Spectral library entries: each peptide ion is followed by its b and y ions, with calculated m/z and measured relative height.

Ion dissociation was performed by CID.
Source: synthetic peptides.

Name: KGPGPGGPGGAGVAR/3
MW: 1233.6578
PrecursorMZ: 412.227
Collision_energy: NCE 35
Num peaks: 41
142.092 1 b3++
173.116 1 y3++
175.119 1 y1
186.124 2 b2
201.627 3 y4++
237.145 7 y5++
246.156 18 y2
265.656 7 y6++
276.150 1 b7++
283.176 3 b3
294.167 1 y7++
324.677 7 b8++
340.198 8 b4
342.693 36 y8++
345.224 14 y3
353.188 13 b9++
371.204 6 y9++
381.698 24 b10++
399.714 3 y10++
402.246 100 y4
437.251 5 b5
445.728 13 b12++
448.241 3 y11++
473.283 14 y5
476.752 3 y12++
494.272 7 b6
495.262 9 b13++
525.278 8 y13++
530.305 13 y6
551.294 22 b7
553.789 2 y14++
587.326 13 y7
648.346 1 b8
684.379 1 y8
705.368 15 b9
741.400 1 y9
762.389 8 b10
798.422 1 y10
833.426 2 b11
890.448 1 b12
895.474 1 y11

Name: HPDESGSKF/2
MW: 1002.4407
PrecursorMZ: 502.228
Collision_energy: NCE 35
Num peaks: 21
166.086 16 y1
235.119 62 b2
240.098 1 b4++
263.137 1 y5++
294.181 10 y2
312.125 1 b6++
350.146 11 b3
381.213 2 y3
385.172 1 y7++
419.688 21 b8++
433.698 100 y8++
438.235 3 y4
479.188 18 b4
525.267 20 y5
566.221 3 b5
623.242 11 b6
654.309 20 y6
710.274 78 b7
769.336 57 y7
838.369 28 b8
866.389 95 y8

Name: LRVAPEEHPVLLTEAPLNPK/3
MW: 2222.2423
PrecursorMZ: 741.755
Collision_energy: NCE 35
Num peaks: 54
236.150 1 y4++
244.166 9 y2
269.179 1 b5++
270.192 2 b2
320.195 1 y6++
358.208 4 y3
369.261 2 b3
384.716 1 y7++
398.222 1 b7++
435.240 2 y8++
440.298 5 b4
466.751 58 b8++
471.293 2 y4
515.277 20 b9++
537.351 2 b5
548.324 1 y10++
564.812 62 b10++
568.345 40 y5
597.858 1 y11++
639.382 42 y6
646.385 40 y12++
666.393 47 b6
677.896 86 b12++
714.914 12 y13++
728.420 12 b13++
768.425 33 y7
779.435 18 y14++
792.941 27 b14++
795.436 43 b7
828.459 42 b15++
869.473 78 y8
876.986 5 b16++
892.483 7 y16++
928.002 3 y17++
932.495 100 b8
933.528 53 b17++
977.536 10 y18++
982.557 66 y9
990.549 71 b18++
1029.548 2 b9
1039.076 4 b19++
1055.586 1 y19++
1095.641 51 y10
1128.616 4 b10
1194.709 7 y11
1241.700 3 b11
1291.762 32 y12
1354.784 3 b12
1428.821 1 y13
1455.832 1 b13
1557.864 1 y14
1584.874 1 b14
1655.911 3 b15
1686.906 1 y15

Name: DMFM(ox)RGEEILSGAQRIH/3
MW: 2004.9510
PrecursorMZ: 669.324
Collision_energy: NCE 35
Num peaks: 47
213.135 3 y3++
247.075 2 b2
269.161 7 y2
277.164 2 y4++
341.193 15 y6++
349.143 3 b5++
377.654 3 b6++
384.709 20 y7++
394.143 5 b3
425.262 19 y3
441.251 13 y8++
442.175 9 b7++
497.793 16 y9++
506.697 20 b8++
541.179 22 b4
553.320 32 y4
562.315 18 y10++
563.239 44 b9++
619.781 32 b10++
624.358 56 y5
626.836 70 y11++
655.347 67 y12++
663.297 15 b11++
681.379 49 y6
697.280 11 b5
727.326 15 b13++
733.397 13 y13++
754.301 21 b6
768.411 100 y7
791.355 8 b14++
806.915 14 y14++
869.406 30 b15++
880.449 21 y15++
881.495 32 y8
883.344 17 b7
925.948 74 b16++
945.969 4 y16++
994.579 10 y9
1012.386 35 b8
1123.622 3 y10
1125.470 29 b9
1238.554 10 b10
1252.664 6 y11
1325.586 1 b11
1382.608 1 b12
1453.645 1 b13
1612.822 1 y14

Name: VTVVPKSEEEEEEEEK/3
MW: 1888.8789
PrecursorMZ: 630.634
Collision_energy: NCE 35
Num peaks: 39
201.123 4 b2
203.103 1 y3++
276.155 1 y2
300.192 2 b3
332.145 1 y5++
356.224 1 b7++
396.667 1 y6++
399.260 4 b4
405.198 1 y3
420.745 1 b8++
461.188 1 y7++
485.266 1 b9++
496.313 1 b5
525.709 1 y8++
534.241 1 y4
549.787 2 b10++
590.230 1 y9++
614.309 2 b11++
633.746 1 y10++
663.283 2 y5
678.830 1 b12++
697.794 1 y11++
711.440 1 b7
743.351 1 b13++
746.320 40 y12++
792.326 2 y6
795.854 24 y13++
840.483 1 b8
845.389 100 y14++
872.394 1 b15++
895.913 10 y15++
921.368 1 y7
969.525 1 b9
1050.411 1 y8
1098.568 1 b10
1227.610 1 b11
1266.486 1 y10
1485.696 1 b13
1491.633 1 y12

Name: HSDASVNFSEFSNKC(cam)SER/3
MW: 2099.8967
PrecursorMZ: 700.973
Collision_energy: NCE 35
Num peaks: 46
225.098 5 b2
276.116 1 y4++
299.135 1 b6++
304.162 1 y2
340.125 5 b3
340.163 5 y5++
356.156 1 b7++
391.194 4 y3
397.185 2 y6++
411.162 3 b4
429.691 3 b8++
440.701 3 y7++
473.207 2 b9++
498.194 3 b5
514.235 14 y8++
537.728 2 b10++
551.224 16 y4
578.756 10 y9++
597.263 5 b6
622.272 9 y10++
679.319 39 y5
711.306 7 b7
711.800 7 b13++
752.828 5 y12++
775.847 1 b14++
793.362 9 y6
802.362 7 y13++
845.878 8 y14++
855.862 3 b15++
858.374 7 b8
880.394 13 y7
881.397 45 y15++
899.378 1 b16++
938.910 82 y16++
945.406 3 b9
963.900 6 b17++
982.426 100 y17++
1027.463 9 y8
1074.449 10 b10
1156.505 4 y9
1221.517 2 b11
1243.537 5 y10
1308.549 1 b12
1390.606 2 y11
1422.592 1 b13
1504.649 1 y12